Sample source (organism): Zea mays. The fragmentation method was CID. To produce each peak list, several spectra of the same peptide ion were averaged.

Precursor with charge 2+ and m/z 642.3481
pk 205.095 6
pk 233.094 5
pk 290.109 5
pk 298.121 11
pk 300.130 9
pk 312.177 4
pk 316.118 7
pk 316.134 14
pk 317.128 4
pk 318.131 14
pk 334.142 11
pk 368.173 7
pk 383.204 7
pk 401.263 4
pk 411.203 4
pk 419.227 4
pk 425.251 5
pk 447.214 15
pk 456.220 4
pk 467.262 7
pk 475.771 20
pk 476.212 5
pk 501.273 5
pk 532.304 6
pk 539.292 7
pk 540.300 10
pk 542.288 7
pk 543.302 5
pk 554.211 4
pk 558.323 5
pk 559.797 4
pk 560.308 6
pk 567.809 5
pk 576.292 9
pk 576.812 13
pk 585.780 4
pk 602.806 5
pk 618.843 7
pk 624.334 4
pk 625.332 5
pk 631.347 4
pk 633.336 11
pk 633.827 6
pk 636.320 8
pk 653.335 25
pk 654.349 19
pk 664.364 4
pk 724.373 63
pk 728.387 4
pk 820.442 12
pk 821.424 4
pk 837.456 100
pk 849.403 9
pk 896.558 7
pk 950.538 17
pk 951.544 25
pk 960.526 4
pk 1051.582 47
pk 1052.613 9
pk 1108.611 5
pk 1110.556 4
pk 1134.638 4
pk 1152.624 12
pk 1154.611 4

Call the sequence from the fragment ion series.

A neutral mass of 1282.682 Da follows from the precursor at m/z 642.3481 with charge 2+.

y ladder, read from the C-terminal end, beginning with water plus a proton (19.018):
y2 312.177: +293.159 = a gap that fits H + R (order open)
y3 425.251: +113.074 = L/I
y4 539.292: +114.041 = N
y5 653.335: +114.043 = N
y6 724.373: +71.038 = A
y7 837.456: +113.083 = L/I
y8 950.538: +113.082 = L/I
y9 1051.582: +101.044 = T
y10 1152.624: +101.042 = T
The whole peptide (MH+) lies 131.06 above the last y ion, matching M

b-ion series, N-terminus onward, starting at 1.007 (a proton):
b2 233.094: +232.087 = a gap that fits M + T (order open)
b3 334.142: +101.048 = T
b4 447.214: +113.072 = L/I
b5 560.308: +113.094 = L/I
b6 631.347: +71.039 = A

So far the sequence reads MTTLLANNL<gap 293.159>, with masses in place of the unread parts. L stands for leucine or isoleucine, which have the same mass.

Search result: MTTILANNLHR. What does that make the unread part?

HR weighs 293.160, for the gap of 293.159.
Peptide mass: 1282.682 Da (calculated).

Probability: 99%
Ions assigned: {"205.095": "a2", "233.094": "b2", "300.130": "internal ANN", "312.177": "y2", "316.134": "b3-H2O", "334.142": "b3", "419.227": "y7++", "425.251": "y3", "447.214": "b4", "467.262": "y8-NH3++", "475.771": "y8++", "532.304": "a5", "539.292": "y4", "542.288": "b5-H2O", "560.308": "b5", "567.809": "y10-H2O++", "576.812": "y10++", "631.347": "b6", "633.336": "precursor-H2O++", "633.827": "precursor-NH3++", "636.320": "y5-NH3", "653.335": "y5", "654.349": "y5 isotope", "724.373": "y6", "728.387": "b7-NH3", "820.442": "y7-NH3", "837.456": "y7", "950.538": "y8", "1051.582": "y9", "1134.638": "y10-H2O", "1152.624": "y10"}